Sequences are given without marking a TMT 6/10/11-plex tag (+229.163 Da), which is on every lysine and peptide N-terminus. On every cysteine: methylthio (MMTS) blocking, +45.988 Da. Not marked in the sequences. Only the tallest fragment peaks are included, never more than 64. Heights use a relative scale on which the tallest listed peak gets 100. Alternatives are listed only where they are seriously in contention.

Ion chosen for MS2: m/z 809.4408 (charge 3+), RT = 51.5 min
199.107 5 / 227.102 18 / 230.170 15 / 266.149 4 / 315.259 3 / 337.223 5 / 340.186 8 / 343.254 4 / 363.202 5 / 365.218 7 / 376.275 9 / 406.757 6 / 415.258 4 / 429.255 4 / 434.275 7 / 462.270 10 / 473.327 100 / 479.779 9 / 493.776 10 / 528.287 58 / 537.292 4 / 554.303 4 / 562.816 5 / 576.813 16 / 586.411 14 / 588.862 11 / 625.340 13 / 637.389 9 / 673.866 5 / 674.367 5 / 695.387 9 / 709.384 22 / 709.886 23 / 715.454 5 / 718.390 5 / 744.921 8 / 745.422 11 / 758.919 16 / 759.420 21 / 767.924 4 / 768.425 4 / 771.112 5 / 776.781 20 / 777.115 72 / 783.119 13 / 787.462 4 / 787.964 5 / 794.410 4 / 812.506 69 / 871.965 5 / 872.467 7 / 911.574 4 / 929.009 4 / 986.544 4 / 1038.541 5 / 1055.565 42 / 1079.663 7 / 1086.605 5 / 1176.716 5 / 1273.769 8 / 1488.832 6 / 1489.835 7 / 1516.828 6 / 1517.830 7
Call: ITQREES(ph)PPPAVPEIPK, 0.99
PTMs: phosphorylation on S7
Molecular formula: C100[13C]8H179N24[15N]2O34P
Theoretical neutral mass: 2425.3024 Da
Mass error: -0.7 ppm
Bond coverage: 12 of 16
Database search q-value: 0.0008
From protein: Titin (Ttn, A2ASS6)
Protein positions: 10275-10291
Organism: Mus musculus
Termini: one end was not made by the enzyme
Peak labels: 199.107 is internal PE-CO | 227.102 is internal PE | 230.170 is tag ion | 266.149 is internal PPA | 315.259 is a1 | 340.186 is internal PEI | 343.254 is b1 | 363.202 is internal PPPA | 365.218 is internal PPAV | 376.275 is y1 | 406.757 is y5^2 | 429.255 is b5^2 | 462.270 is internal PPPAV | 473.327 is y2 | 493.776 is b6^2 | 528.287 is b7-H3PO4^2 | 576.813 is b8-H3PO4^2 | 586.411 is y3 | 588.862 is y9^2 | 625.340 is b9-H3PO4^2 | 637.389 is y10^2 | 673.866 is b10-H3PO4^2 | 674.367 is b10-H3PO4^2 13C | 709.384 is b11-H3PO4^2 | 709.886 is b11-H3PO4^2 13C | 715.454 is y4 | 758.919 is b12-H3PO4^2 | 759.420 is b12-H3PO4^2 13C | 776.781 is parent-H3PO4^3 | 812.506 is y5 | 871.965 is b14-H3PO4^2 | 872.467 is b14-H3PO4^2 13C | 911.574 is y6 | 986.544 is b6 | 1055.565 is b7-H3PO4 | 1079.663 is y8 | 1176.716 is y9 | 1273.769 is y10 | 1516.828 is b12-H3PO4 | 1517.830 is b12-H3PO4 13C

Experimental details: Derived from Mus musculus. Recorded for this sample: strain: C57BL/6J; material: quadriceps muscle; extract: TiO2 phosphopeptide enrichment (acetyl-lysine flow-through); sex: female; mixed groups: young, aged, aged + Corylin, pooled reference. The peptides result from digestion with trypsin. The mass spectrometer used for acquisition was Orbitrap Fusion Lumos.